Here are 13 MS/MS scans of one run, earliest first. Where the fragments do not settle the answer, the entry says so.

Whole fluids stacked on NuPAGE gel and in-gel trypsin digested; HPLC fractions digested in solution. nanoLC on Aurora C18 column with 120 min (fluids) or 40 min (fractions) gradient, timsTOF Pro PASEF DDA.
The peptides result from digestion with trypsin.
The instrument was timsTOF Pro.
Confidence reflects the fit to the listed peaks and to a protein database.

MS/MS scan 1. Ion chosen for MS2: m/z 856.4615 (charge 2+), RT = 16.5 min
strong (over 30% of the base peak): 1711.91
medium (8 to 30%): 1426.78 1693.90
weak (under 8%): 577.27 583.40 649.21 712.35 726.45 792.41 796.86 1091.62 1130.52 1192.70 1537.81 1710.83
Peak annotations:
mz,ion
726.45,y7
1091.62,y10
1130.52,b11
1426.78,y13
1537.81,y14-H2O
1711.91,p
Best match: VGEPHTHLDGSPKPLK
Estimated confidence: 0.90
Other contenders: none close
Theoretical neutral mass: 1710.9053 Da; Error: +1.8 ppm; Order not fixed by the main ion series: V1-E3, P4-T6, H7-D9, G10-S11, P12-K16

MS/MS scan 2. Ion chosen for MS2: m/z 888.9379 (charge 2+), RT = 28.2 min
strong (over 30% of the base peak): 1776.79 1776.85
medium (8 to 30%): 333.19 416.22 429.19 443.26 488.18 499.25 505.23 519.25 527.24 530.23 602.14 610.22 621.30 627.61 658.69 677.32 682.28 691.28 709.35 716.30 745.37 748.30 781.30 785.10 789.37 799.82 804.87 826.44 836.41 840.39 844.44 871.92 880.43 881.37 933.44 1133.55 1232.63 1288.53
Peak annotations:
mz,ion
519.25,y4
527.24,b6-H2O
677.32,y6
745.37,b8
826.44,b9-H2O
844.44,b9
880.43,p-NH3(2+)
933.44,y8
1133.55,y10
1232.63,y11
Best match: VGSETAVTVQQSAESQR
Estimated confidence: 0.90
Other contenders: none close
Theoretical neutral mass: 1775.8650 Da; Error: -2.1 ppm; Order not fixed by the main ion series: V1-A6, S12-A13, E14-R17

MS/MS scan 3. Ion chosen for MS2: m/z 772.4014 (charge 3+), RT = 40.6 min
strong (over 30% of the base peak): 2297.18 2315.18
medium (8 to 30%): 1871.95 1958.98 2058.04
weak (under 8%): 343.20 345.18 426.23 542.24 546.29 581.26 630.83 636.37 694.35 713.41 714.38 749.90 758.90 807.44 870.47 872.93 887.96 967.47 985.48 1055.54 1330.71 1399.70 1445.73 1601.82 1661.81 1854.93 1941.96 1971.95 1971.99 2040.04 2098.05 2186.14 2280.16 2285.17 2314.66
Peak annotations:
mz,ion
426.23,b4-H2O
542.24,internal PLSED
546.29,y5
630.83,b11(2+)
636.37,b6-H2O
714.38,y7
870.47,b8
887.96,y17(2+)
967.47,b9-H2O
985.48,b9
1055.54,y11
1330.71,y13
1445.73,b13
1601.82,b15
1661.81,y16
1854.93,y18-NH3
1871.95,y18
1941.96,y19-NH3
1958.98,y19
2040.04,y20-H2O
2058.04,y20
2098.05,b20
2186.14,y21
2315.18,p
Best match: EKVSPLSEDFKGQVGPAAEQAK
Estimated confidence: 0.99
Other contenders: none close
Theoretical neutral mass: 2314.1805 Da; Error: +0.8 ppm; Order not fixed by the main ion series: S7-E8, F10-K11, G12-Q13, V14-G15, P16-A17, A18-Q20, A21-K22

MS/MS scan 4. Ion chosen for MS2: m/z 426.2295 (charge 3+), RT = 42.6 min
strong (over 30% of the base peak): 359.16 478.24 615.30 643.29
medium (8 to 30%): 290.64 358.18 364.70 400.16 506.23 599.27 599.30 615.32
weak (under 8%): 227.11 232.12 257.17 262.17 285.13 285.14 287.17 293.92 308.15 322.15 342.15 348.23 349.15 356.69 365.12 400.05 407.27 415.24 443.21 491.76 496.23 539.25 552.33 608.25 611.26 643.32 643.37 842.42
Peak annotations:
mz,ion
227.11,b2-NH3
322.15,b5(2+)
359.16,b3
400.16,internal DFH
407.27,y3
478.24,a4
506.23,b4
615.30,a5
643.29,b5
Best match: SRDFHINLFK
Estimated confidence: 0.90
Other contenders: none close
Theoretical neutral mass: 1275.6724 Da; Error: -4.5 ppm; Order not fixed by the main ion series: S1-D3, I6-N7, L8-K10

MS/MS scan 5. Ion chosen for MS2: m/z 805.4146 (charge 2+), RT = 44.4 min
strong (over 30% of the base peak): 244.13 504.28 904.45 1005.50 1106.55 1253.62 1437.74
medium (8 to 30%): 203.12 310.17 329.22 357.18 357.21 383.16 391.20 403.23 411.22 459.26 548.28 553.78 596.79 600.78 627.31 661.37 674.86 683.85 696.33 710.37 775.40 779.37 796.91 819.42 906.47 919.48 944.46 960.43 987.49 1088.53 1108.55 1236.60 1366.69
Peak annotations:
mz,ion
244.13,b3
310.17,y2
329.22,a4
357.18,internal ENI
357.21,b4
411.22,y3
504.28,b5
548.28,y4
553.78,y9(2+)
627.31,y10(2+)
661.37,y5
674.86,y11-H2O(2+)
683.85,y11(2+)
710.37,y12-H2O(2+)
775.40,y6
796.91,p-NH3(2+)
904.45,y7
987.49,y8-H2O
1005.50,y8
1088.53,y9-H2O
1106.55,y9
1236.60,y10-NH3
1253.62,y10
1366.69,y11
1437.74,y12
Best match: TAALFTTENIHTYK
Estimated confidence: 0.99
Other contenders: none close
Theoretical neutral mass: 1608.8148 Da; Error: -0.1 ppm; Order not fixed by the main ion series: T1-A2, Y13-K14

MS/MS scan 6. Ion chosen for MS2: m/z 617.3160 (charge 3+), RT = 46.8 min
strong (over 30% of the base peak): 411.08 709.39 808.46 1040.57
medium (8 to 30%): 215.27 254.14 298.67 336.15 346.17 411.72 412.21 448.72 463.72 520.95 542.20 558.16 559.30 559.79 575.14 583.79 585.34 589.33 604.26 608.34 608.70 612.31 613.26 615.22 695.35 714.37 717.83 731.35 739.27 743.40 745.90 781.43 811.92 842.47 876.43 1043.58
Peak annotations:
mz,ion
559.79,b10-H2O(2+)
585.34,y5
714.37,y6
842.47,y7
1040.57,y9
Best match: VMYSDTLPTKEPIEAR
Estimated confidence: 0.90
Other contenders: none close
Theoretical neutral mass: 1848.9292 Da; Error: -1.6 ppm; Order not fixed by the main ion series: V1-L7, P8-T9, P12-R16

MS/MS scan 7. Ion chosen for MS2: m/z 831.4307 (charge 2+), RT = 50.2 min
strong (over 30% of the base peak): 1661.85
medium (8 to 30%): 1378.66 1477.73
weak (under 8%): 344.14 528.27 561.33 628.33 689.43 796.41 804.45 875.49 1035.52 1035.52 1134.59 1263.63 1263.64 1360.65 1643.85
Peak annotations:
mz,ion
344.14,internal VDE
528.27,b5
561.33,y5
689.43,y6
804.45,y7
875.49,y8
1035.52,y9
1134.59,y10
1263.64,y11
1360.65,y12-H2O
1378.66,y12
1477.73,y13
1661.85,p
Best match: ALVDEVC[+57.0215]ADKSVLSR
Estimated confidence: 0.99
Other contenders: none close
Theoretical neutral mass: 1660.8454 Da; Error: +0.9 ppm; Order not fixed by the main ion series: A1-L2, S11-R15

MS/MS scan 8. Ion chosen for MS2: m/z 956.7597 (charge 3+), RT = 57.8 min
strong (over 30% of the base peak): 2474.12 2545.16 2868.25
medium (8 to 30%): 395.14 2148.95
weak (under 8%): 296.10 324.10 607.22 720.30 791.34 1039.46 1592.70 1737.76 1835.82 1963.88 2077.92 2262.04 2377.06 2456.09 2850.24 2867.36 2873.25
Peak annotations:
mz,ion
296.10,a2
324.10,b2
395.14,b3
607.22,b5
720.30,b6
791.34,b7
1039.46,y19(2+)
1592.70,y13
1835.82,y16
1963.88,y18
2077.92,y19
2148.95,y20
2262.04,y21
2377.06,y22
2456.09,y23-H2O
2474.12,y23
2545.16,y24
2868.25,p
Best match: C[+57.0215]YAPDIANGAVSGPPKEDYDEDDTLR
Estimated confidence: 0.90
Other contenders: none close
Theoretical neutral mass: 2867.2556 Da; Error: +0.6 ppm; Order not fixed by the main ion series: C1-Y2, G9-A10, V11-G13, P14-R26

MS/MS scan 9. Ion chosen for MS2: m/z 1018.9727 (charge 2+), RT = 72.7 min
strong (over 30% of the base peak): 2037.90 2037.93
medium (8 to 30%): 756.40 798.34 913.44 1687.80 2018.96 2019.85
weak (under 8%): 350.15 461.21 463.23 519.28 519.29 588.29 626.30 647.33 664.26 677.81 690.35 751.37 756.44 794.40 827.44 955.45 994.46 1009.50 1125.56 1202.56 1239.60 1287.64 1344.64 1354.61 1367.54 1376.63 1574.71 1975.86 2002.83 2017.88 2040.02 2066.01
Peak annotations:
mz,ion
350.15,b2
463.23,b3
626.30,b4
677.81,y13(2+)
756.40,y7
798.34,b6
827.44,y8
1239.60,y12
1574.71,y15
1687.80,y16
Best match: YWIYGDPEADAPPAMNVK
Estimated confidence: 0.90
Other contenders: none close
Theoretical neutral mass: 2035.9350 Da; Error: -2.0 ppm; Order not fixed by the main ion series: Y1-W2, P7-D10, P12-K18

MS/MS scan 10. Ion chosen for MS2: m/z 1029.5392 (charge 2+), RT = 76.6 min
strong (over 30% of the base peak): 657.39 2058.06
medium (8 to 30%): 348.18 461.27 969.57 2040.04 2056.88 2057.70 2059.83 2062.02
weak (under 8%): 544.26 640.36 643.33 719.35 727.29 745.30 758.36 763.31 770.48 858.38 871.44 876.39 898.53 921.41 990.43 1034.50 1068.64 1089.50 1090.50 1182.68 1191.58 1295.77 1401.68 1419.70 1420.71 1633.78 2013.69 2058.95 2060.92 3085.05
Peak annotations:
mz,ion
461.27,y4
640.36,y6-NH3
657.39,y6
745.30,b8-H2O
763.31,b8
770.48,y7
858.38,b9-H2O
876.39,b9
898.53,y8
969.57,y9
990.43,b10
1068.64,y10
1089.50,b11
1090.50,b11 isotope
1182.68,y11
1295.77,y12
1401.68,b14
2058.06,p
Best match: GTSTDDSVLNVAQIPVISNK
Estimated confidence: 0.45
Other contenders: GTSTDDSVLNVAQIPVLSNK 0.45

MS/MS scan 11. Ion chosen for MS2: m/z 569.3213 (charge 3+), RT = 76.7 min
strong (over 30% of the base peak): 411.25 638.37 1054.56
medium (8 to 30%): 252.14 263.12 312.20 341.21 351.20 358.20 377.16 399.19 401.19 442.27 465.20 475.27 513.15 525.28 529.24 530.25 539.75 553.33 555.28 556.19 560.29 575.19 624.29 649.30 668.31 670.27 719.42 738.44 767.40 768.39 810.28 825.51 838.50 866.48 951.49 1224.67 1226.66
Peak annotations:
mz,ion
411.25,y3
475.27,y8-H2O(2+)
525.28,y4
553.33,b6
638.37,y5
838.50,y7
1054.56,y9
1224.67,y11
Best match: VLAPTAVSETVLNVHR
Estimated confidence: 0.90
Other contenders: none close
Theoretical neutral mass: 1704.9523 Da; Error: -6.0 ppm; Order not fixed by the main ion series: V1-T5, S8-E9, T10-V11, V14-R16

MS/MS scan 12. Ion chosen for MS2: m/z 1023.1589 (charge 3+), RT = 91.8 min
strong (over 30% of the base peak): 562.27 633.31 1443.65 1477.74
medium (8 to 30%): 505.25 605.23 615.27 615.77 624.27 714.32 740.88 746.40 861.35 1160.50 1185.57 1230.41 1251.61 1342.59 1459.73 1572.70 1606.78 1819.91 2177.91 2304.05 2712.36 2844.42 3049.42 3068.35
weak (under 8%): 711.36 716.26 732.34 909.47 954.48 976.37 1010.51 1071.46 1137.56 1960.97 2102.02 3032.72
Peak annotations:
mz,ion
505.25,y4
562.27,y5
605.23,b5
633.31,y6
716.26,b6-NH3
746.40,y7
861.35,b8
954.48,y17(2+)
976.37,b9
1010.51,y9
1160.50,b11
1342.59,b13-H2O
1443.65,b14-H2O
1459.73,y13-H2O
1477.74,y13
1572.70,b15-H2O
1606.78,y14
1960.97,y18-H2O
2304.05,b21-H2O
Best match: TSC[+57.0215]QQQGADLASITEPLEQTYLAGLC[+57.0215]GR
Estimated confidence: 0.90
Other contenders: none close
Theoretical neutral mass: 3066.4386 Da; Error: +5.3 ppm; Order not fixed by the main ion series: T1-Q5, Q6-A8, L10-A11, S12-T14, P16-Q19, T20-Y21, L25-R28

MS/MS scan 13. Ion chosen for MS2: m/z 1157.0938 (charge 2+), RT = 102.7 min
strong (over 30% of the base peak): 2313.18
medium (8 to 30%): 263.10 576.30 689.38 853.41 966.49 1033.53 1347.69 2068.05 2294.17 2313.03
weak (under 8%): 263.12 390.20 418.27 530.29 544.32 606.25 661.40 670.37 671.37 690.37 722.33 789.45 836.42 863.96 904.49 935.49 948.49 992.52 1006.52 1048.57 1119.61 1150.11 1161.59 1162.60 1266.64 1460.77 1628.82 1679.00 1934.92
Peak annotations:
mz,ion
418.27,y4
853.41,b8
904.49,y8
948.49,b9-H2O
966.49,b9
1033.53,y9
1161.59,y10
1162.60,y10 isotope
1347.69,y12
1460.77,y13
2313.18,p
Best match: VFAM[+15.9949]SSTLISVQENVLC[+57.0215]TAVK
Estimated confidence: 0.90
Other contenders: none close
Theoretical neutral mass: 2312.1756 Da; Error: -1.1 ppm; Order not fixed by the main ion series: V1-L8, S10-V11, N14-C17, T18-K21